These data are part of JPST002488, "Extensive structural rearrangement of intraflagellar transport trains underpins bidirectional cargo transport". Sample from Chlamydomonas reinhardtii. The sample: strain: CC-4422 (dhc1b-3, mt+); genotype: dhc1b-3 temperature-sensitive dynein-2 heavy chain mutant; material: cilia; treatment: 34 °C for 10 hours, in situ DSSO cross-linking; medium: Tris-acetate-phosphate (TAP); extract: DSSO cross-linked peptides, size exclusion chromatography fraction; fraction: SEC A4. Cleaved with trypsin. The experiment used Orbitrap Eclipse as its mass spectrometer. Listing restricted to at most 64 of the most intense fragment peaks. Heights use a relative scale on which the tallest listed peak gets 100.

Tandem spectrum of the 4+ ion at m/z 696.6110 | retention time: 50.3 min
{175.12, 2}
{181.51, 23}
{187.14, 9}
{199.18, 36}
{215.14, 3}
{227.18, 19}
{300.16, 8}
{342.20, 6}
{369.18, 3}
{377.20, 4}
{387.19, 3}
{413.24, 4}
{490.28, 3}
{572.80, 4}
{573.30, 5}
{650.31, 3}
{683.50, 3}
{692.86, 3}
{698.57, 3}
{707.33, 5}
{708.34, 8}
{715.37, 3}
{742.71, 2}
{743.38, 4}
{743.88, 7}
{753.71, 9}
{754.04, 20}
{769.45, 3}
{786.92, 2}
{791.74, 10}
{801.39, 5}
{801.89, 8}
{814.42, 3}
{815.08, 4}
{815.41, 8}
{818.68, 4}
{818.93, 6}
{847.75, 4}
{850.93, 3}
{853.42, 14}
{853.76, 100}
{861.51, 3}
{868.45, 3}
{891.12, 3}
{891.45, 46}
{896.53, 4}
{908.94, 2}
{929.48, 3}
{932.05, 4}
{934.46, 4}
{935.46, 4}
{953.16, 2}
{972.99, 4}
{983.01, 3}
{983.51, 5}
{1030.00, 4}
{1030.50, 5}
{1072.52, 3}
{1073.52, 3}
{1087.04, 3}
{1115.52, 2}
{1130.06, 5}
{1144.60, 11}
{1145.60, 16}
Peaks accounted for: 175.12 = y1 +R, 377.20 = y3 +AM, 490.28 = y4 +L, 650.31 = y5 +C[+57.0215], 707.33 = y6 +G, 934.46 = y8 +NI, 1144.60 = y10 +PL, 572.80 = y10^2, 743.38 = y13^2 +GFH, 227.18 = b2 +IL, 342.20 = b3 +D, 413.24 = b4 +A, 199.18 = a2, 300.16 = internal-LDA, 387.19 = internal-DAIS, 573.30 = y10^2 13C, 743.88 = y13^2 13C, 935.46 = y8 13C
Likeliest peptide: ILDAISIDKDVDGFHPLNIGC[+57.0215]LAMR
Reliability: 0.90
Other candidates: none found
PTMs: carbamidomethylation on C21; Molecular formula: C122H199N33O37S2; Calculated monoisotopic mass: 2782.4146 Da; Bond coverage: 11 of 24; Residues the ladder does not order: I5-D12, G13-H15, P16-L17, N18-I19, A23-M24